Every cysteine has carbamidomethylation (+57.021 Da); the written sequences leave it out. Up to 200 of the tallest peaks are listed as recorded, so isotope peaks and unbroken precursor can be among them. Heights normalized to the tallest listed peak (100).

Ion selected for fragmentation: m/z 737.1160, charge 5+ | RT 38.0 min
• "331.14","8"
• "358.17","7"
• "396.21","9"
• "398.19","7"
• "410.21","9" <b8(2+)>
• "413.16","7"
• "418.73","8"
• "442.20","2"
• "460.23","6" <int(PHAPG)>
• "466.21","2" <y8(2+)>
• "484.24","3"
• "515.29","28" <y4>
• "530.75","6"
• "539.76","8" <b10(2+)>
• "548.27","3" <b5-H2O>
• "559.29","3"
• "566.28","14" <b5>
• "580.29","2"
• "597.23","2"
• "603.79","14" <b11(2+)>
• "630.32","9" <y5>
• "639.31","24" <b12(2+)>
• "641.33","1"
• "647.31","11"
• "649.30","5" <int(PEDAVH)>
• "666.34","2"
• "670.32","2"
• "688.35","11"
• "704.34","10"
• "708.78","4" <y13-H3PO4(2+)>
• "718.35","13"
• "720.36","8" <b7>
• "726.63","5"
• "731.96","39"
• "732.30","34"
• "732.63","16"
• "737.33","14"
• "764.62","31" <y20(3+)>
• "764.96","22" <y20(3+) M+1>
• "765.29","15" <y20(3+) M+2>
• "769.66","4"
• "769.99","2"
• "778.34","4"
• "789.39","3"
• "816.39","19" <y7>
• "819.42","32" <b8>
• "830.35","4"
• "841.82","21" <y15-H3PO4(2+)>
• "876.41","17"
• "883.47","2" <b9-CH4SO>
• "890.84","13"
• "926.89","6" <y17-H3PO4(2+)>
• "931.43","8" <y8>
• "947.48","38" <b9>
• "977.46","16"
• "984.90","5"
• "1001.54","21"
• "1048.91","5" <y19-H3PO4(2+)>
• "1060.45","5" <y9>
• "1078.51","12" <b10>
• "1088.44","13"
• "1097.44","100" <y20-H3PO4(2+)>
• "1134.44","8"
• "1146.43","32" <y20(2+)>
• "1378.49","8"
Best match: M(ox)LPHAPGVQMQAIPEDAVHEDS(ph)GDEDGEDPDKR (confident, 99%)
Formula: C148H230N43O61PS2; Error: +1.1 ppm; Intensity explained: 59%; Cleavages seen: 13 of 32; Source protein: Histone deacetylase 2 (HDAC2, Q92769); Position in protein: 373-405; Organism: Homo sapiens; Precursor neutral mass: 3680.544 Da

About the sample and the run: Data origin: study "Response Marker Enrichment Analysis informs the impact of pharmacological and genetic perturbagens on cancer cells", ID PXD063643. Organism: Homo sapiens. The sample: strain: P31/FUJ; material: acute myeloid leukaemia cell line cells; health: acute myeloid leukaemia; treatment: cytarabine; dose: 2 µM; time: 2 h; extract: phosphopeptide enrichment (TiO2). Proteins were digested with trypsin. Acquisition instrument: Q Exactive.